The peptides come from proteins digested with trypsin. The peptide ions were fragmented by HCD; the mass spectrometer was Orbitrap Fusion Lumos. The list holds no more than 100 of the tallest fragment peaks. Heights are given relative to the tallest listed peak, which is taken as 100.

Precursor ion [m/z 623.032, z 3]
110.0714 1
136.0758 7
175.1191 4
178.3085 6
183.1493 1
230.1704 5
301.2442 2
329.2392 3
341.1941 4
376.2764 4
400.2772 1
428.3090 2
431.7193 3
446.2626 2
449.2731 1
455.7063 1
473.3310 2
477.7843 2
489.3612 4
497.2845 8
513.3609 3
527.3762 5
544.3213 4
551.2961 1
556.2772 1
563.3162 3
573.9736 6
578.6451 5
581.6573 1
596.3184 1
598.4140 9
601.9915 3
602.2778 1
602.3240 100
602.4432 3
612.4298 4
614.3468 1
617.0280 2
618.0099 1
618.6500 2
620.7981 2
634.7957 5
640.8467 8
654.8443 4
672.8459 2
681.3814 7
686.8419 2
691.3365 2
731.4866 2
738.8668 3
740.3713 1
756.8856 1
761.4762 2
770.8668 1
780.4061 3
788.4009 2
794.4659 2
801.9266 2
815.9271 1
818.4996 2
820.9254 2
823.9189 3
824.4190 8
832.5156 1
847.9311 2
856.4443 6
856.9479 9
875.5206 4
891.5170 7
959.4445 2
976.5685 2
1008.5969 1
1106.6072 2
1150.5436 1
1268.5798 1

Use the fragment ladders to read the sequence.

Precursor at m/z 623.032 and 3+, hence neutral mass 1866.074 Da.

y-ion series, C-terminus onward, starting at 19.018 (water plus a proton):
y1 175.1191: +156.1013 = R
y? 544.3213: +369.2022 = an unassigned stretch
y? 681.3814: +137.0601 = H
y? 794.4659: +113.0845 = L/I
y? 891.5170: +97.0511 = P
y? 1106.6072: +215.0902 = a gap that could be N + T, or Q + S
Mass difference, last y ion to MH+: 760.47 = an unassigned stretch

b series from the N-terminal end, starting value H+ (1.007):
b1 329.2392: +328.2319 = V with the terminal +229.16
b2 428.3090: +99.0698 = V
b3 527.3762: +99.0672 = V
b4 598.4140: +71.0378 = A
b5 761.4762: +163.0622 = Y
b6 818.4996: +57.0234 = G
b7 875.5206: +57.0210 = G
b8 976.5685: +101.0479 = T

So far the sequence reads [TMT6plex]-VVVAYGGTPLH[369.2022 Da]R, with masses in place of the unread parts. Any L could be I.

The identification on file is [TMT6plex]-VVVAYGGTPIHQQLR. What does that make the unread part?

The gap of 369.2022 is QQL, calculated 369.201.
The whole peptide comes to 1866.068 Da, against 1866.074 measured.

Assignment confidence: almost certain
Identified fragments:
y1	175.1191
y4	544.3213
y5	681.3814
y5 2+	341.1941
y6	794.4659
y7	891.5170
y7 2+	446.2626
y10	1106.6072
b1	329.2392
b2	428.3090
b3	527.3762
b4	598.4140
b5	761.4762
b6	818.4996
b7	875.5206
b8	976.5685
a1	301.2442
parent-H2O 3+	617.0280
Imm-H	110.0714
Imm-Y	136.0758
cleaved tag	230.1704